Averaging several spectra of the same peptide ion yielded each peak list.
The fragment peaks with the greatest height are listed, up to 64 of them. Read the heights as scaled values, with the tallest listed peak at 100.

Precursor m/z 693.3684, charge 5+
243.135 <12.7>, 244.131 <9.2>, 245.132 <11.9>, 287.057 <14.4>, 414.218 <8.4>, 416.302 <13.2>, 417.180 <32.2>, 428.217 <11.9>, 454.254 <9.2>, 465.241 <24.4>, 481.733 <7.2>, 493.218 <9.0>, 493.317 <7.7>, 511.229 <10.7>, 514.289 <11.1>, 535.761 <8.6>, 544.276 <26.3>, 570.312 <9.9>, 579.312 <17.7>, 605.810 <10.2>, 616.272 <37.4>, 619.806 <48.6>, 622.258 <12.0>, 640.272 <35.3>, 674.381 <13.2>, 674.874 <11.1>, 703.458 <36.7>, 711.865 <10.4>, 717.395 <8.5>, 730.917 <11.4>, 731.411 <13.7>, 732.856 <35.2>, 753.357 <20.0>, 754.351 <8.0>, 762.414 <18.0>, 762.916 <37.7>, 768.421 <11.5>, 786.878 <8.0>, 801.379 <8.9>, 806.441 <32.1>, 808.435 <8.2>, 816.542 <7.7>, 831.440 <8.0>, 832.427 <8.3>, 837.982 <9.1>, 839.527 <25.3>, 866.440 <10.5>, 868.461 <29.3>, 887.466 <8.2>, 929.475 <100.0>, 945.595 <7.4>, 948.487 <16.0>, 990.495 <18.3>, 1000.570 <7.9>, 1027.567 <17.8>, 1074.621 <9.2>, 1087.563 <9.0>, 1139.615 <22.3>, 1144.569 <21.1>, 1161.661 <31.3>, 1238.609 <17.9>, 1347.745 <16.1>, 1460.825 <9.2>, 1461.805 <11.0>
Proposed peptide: YLHTLHTM(+15.99)GPAPEPNLTILWSEELPIAFKK
Certainty: 0.90
Also possible: none close
Theoretical neutral mass: 3461.8057 Da; Intensity explained: 28%; Cleavages seen: 13 of 29; Species: Escherichia coli; Residues whose order the peaks leave open: Y1-H3, T4-G9, P10-A11, P12-E13, P14-L16, T17-I18, P25-I26, A27-K30
Matched peaks:
414.218  b3
493.317  y4
535.761  b9++
619.806  b11++
674.381  y11++
674.874  y11++ M+1
703.458  y6
730.917  y12++
731.411  y12++ M+1
732.856  b13++
816.542  y7
837.982  y14++
945.595  y8
1074.621  y9
1161.661  y10
1238.609  b11
1347.745  y11
1460.825  y12
1461.805  y12 M+1

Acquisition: Sample from Escherichia coli. Ion dissociation was performed by HCD.